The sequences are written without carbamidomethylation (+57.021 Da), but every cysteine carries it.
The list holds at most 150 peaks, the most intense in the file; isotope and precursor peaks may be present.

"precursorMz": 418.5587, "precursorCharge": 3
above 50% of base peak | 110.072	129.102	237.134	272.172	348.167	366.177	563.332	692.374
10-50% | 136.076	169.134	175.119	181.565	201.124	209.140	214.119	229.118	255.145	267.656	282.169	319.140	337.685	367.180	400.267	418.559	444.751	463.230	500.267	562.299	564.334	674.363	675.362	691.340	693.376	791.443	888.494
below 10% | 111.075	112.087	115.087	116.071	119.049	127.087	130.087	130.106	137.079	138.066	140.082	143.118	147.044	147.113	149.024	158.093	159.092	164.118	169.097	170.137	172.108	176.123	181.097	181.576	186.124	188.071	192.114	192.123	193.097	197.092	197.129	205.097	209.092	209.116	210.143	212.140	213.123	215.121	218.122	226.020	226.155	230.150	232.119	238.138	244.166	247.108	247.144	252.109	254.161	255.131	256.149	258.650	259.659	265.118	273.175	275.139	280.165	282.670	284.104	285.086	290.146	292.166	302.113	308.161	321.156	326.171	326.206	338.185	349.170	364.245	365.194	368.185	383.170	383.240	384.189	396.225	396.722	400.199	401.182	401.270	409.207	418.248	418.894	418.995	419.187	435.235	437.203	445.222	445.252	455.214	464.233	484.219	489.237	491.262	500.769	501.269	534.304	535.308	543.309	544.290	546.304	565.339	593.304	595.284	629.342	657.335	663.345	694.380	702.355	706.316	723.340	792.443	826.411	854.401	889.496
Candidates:
- HVEPVEYKPR [near certain, 99%]
Monoisotopic mass: 1252.6564 Da | Precursor error: -1.7 ppm | Share of listed intensity explained: 78% | Backbone bonds with an ion: 8 of 9 | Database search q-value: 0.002
Ion assignments:
mz,ion
175.119,y1
272.172,y2
400.267,y3
563.332,y4
282.169,y4++
692.374,y5
791.443,y6
396.225,y6++
888.494,y7
444.751,y7++
237.134,b2
366.177,b3
463.230,b4
232.119,b4++
562.299,b5
691.340,b6
854.401,b7
158.093,y1-NH3
254.161,y2-H2O
255.145,y2-NH3
383.240,y3-NH3
192.123,y3-NH3++
546.304,y4-NH3
674.363,y5-H2O
337.685,y5-H2O++
500.267,y8-H2O++
348.167,b3-H2O
445.222,b4-H2O
544.290,b5-H2O
209.140,a2
435.235,a4
534.304,a5
663.345,a6
826.411,a7
418.559,p+++
169.134,internal PV-CO
197.129,internal PV
201.124,internal VE-CO
226.155,internal KP
229.118,internal VE
292.166,internal YK
308.161,internal VEP-H2O
326.171,internal VEP
455.214,internal EPVE
489.237,internal PVEY
110.072,immonium H
112.087,immonium R-NH3
136.076,immonium Y
111.075,immonium H isotope
137.079,immonium Y isotope
170.137,internal PV-CO isotope
176.123,y1 isotope
210.143,a2 isotope
238.138,b2 isotope
256.149,y2-NH3 isotope
273.175,y2 isotope
282.670,y4++ isotope
338.185,y5-H2O++ isotope
349.170,b3-H2O isotope
367.180,b3 isotope
368.185,b3 2nd isotope
396.722,y6++ isotope
401.270,y3 isotope
418.894,p+++ isotope
445.252,y7++ isotope
464.233,b4 isotope
500.769,y8-H2O++ isotope
501.269,y8-H2O++ 2nd isotope
535.308,a5 isotope
564.334,y4 isotope
565.339,y4 2nd isotope
675.362,y5-H2O isotope
693.376,y5 isotope
694.380,y5 2nd isotope
792.443,y6 isotope
889.496,y7 isotope

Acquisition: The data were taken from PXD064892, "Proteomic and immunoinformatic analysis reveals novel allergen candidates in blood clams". Protease used: trypsin. Data were collected on Orbitrap Exploris 240.